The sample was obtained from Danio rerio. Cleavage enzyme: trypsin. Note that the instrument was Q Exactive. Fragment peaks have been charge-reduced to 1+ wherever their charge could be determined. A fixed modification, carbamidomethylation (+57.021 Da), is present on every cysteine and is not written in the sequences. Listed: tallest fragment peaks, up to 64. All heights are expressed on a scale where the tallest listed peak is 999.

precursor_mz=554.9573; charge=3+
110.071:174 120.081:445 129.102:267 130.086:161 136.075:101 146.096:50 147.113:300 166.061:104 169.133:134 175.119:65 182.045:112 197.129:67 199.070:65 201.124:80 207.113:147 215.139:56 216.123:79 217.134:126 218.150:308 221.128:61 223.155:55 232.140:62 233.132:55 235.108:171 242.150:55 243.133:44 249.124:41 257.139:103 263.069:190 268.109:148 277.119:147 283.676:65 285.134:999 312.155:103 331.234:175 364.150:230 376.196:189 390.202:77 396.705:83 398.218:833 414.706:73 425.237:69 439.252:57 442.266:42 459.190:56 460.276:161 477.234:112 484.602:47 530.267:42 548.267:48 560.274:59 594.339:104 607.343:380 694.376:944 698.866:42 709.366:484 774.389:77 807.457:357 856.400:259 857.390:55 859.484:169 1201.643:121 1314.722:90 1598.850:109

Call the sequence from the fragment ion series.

For precursor m/z 554.9573 and charge 3+: neutral mass 1661.850 Da.

y series read C-terminus first; origin at water plus a proton (19.018):
y1 147.113: +128.095 = K
y2 218.150: +71.037 = A
y3 331.234: +113.084 = L/I
y4 460.276: +129.042 = E
y5 607.343: +147.067 = F
y6 694.376: +87.033 = S
y7 807.457: +113.081 = L/I
Last y -> MH+ (whole peptide): 855.40 = a stretch that the mass alone does not identify

b-ion series, N-terminus onward, starting at 1.007 (a proton):
b2 285.134: +284.127 = possibly F + H
b3 398.218: +113.084 = L/I
b5 594.339: +196.121 = possibly P + V
b6 709.366: +115.027 = D
b7 856.400: +147.034 = M(+15.99)

The steps fix [284.127 Da]L[196.121 Da]DM[Oxidation]LSFELAK, where a mass stands for residues that they leave open. Any L could be I.

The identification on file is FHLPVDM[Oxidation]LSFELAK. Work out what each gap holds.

FH accounts for the 284.127 gap (calc. 284.127).
PV accounts for the 196.121 gap (calc. 196.121).
Its calculated mass is 1661.849 Da, and the precursor gives 1661.850.

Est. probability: 0.99
Fragment assignments: 147.113: y1, 218.150: y2, 331.234: y3, 460.276: y4, 607.343: y5, 694.376: y6, 807.457: y7, 285.134: b2, 398.218: b3, 594.339: b5, 709.366: b6, 856.400: b7, 129.102: y1-H2O, 130.086: y1-NH3, 201.124: y2-NH3, 442.266: y4-H2O, 1201.643: y11-CH4SO, 1314.722: y12-CH4SO, 257.139: a2, 169.133: int. PV-CO, 197.129: int. PV, 207.113: int. SF-CO, 215.139: int. EL-CO, 235.108: int. SF, 243.133: int. EL, 249.124: int. FE-CO, 263.069: int. DM[Oxidation], 277.119: int. FE, 312.155: int. PVD, 364.150: int. SFE, 390.202: int. FEL, 425.237: int. LPVD, 459.190: int. PVDM[Oxidation], 477.234: int. LSFE, 110.071: Imm-H, 120.081: Imm-F